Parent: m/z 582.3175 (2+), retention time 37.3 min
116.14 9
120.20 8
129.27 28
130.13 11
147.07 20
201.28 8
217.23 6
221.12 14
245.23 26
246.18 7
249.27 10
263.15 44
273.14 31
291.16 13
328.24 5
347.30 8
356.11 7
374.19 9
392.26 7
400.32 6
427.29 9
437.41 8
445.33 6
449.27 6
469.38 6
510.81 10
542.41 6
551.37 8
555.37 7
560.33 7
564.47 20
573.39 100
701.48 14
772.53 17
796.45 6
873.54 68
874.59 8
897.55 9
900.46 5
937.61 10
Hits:
* (+42.01)-TFTAKPETVK (prob. 85%)
* something unlisted (prob. 15%)
Formula: C53H86N12O17 | Cleavages seen: 6 of 9
Peak annotations:
| m/z | ion |
|---|---|
| 147.07 | y1 |
| 347.30 | y3 |
| 701.48 | y6 |
| 772.53 | y7 |
| 873.54 | y8 |
| 437.41 | y8++ |
| 510.81 | y9++ |
| 291.16 | b2 |
| 392.26 | b3 |
| 555.37 | y5-H2O |
| 273.14 | b2-H2O |
| 374.19 | b3-H2O |
| 445.33 | b4-H2O |
| 900.46 | b8-H2O |
| 116.14 | a1 |
| 263.15 | a2 |
| 120.20 | Imm-F |
| 874.59 | y8 M+1 |

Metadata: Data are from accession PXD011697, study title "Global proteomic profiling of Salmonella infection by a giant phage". Sample details: organism: Salmonella enterica serovar Typhimurium; material: cells; medium: M9CA medium with glucose. Proteolysis: trypsin. Data were collected on Orbitrap Fusion Lumos. Fragment tolerance: 0.5 m/z.